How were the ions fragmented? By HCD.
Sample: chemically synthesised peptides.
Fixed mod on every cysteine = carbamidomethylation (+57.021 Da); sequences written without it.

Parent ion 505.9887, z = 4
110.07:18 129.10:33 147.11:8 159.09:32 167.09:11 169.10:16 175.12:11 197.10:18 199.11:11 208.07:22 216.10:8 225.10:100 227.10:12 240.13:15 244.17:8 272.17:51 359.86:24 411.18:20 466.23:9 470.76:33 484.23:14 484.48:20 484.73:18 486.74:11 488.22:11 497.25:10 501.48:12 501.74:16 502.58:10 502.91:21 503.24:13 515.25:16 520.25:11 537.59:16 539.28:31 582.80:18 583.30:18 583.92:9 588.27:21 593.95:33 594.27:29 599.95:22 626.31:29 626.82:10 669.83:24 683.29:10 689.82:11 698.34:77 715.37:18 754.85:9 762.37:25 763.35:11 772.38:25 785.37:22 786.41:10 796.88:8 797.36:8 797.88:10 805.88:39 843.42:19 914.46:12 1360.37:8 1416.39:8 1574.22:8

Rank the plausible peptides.
SHWSQGSSSHASRPQEPR [confident]

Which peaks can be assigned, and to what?
* 175.12 = y1
* 272.17 = y2
* 470.76 = y8^2+
* 539.28 = y9^2+
* 359.86 = y9^3+
* 582.80 = y10^2+
* 626.31 = y11^2+
* 669.83 = y12^2+
* 698.34 = y13^2+
* 762.37 = y14^2+
* 805.88 = y15^2+
* 537.59 = y15^3+
* 484.23 = y17^4+
* 225.10 = b2
* 411.18 = b3
* 683.29 = b6
* 583.92 = b16^3+
* 689.82 = y13-17^2+
* 796.88 = y15-18^2+
* 197.10 = a2
* 501.48 = parent-18^4+
* 501.74 = parent-17^4+
* 199.11 = internal EP-28
* 216.10 = internal SQ
* 227.10 = internal EP
* 110.07 = Imm-H
* 159.09 = Imm-W
* 484.48 = y17^4+ isotope
* 484.73 = y17^4+ 2nd isotope
* 583.30 = y10^2+ isotope